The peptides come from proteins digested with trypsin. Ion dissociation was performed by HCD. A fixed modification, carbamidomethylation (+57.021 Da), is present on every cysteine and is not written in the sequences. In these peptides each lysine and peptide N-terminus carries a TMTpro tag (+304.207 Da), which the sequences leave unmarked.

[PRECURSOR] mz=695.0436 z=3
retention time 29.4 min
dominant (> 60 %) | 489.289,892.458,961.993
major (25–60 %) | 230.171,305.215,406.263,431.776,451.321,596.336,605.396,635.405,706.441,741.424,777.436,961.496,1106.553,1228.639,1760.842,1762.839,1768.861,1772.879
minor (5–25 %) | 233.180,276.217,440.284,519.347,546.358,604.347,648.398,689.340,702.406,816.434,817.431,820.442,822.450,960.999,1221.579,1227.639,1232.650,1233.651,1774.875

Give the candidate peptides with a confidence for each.
  TLEEDVDDRAPSK	high

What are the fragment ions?
305.22: tag ion, 406.26: b1+, 431.78: y5++, 451.32: y1+, 489.29: y6++, 519.35: b2+, 596.34: y8++, 635.41: y3+, 689.34: b9++, 706.44: y4+, 777.44: b4+, 892.46: b5+, 1106.55: b7+, 1221.58: b8+

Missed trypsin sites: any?
1: after R9.

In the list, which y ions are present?
y1, y3, y4, y5, y6 and y8.

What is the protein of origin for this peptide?
Nucleolar GTP-binding protein 2 (GNL2, Q13823), residues 642 to 654.